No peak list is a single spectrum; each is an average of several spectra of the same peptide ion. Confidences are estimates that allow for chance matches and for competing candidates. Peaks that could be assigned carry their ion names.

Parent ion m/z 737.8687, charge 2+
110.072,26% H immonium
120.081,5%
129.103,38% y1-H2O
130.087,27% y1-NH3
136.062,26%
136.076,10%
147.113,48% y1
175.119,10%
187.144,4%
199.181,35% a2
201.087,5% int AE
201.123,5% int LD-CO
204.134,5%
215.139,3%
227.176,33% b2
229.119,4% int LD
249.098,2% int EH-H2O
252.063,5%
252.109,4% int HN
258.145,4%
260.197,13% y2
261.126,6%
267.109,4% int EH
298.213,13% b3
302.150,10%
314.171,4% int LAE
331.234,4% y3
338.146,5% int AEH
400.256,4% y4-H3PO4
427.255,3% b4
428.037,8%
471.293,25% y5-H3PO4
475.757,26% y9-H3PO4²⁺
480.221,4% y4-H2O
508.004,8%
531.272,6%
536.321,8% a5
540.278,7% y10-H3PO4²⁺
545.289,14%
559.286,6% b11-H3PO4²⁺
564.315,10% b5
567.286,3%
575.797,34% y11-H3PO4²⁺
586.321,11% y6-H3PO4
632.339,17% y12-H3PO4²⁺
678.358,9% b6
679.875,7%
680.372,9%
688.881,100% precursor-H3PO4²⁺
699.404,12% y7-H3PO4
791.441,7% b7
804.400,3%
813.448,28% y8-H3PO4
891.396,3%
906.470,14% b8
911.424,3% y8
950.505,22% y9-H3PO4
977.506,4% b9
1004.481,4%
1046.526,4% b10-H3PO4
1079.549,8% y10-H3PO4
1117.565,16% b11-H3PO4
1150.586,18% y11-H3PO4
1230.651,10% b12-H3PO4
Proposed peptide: LLAEHNLDAS[Phospho]AIK
Probability: 0.99
Competing matches: -
Modified residues: phosphorylation on S10; Chemical formula: C61H104N17O23P; Calculated mass: 1473.7229 Da; Bonds covered: 11 of 12; Protein: Dihydrolipoyllysine-residue succinyltransferase component of 2-oxoglutarate dehydrogenase complex (sucB, P0AFG6); Residues: 121-133

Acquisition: The biological source of the sample is Escherichia coli. Peptides were fragmented with HCD.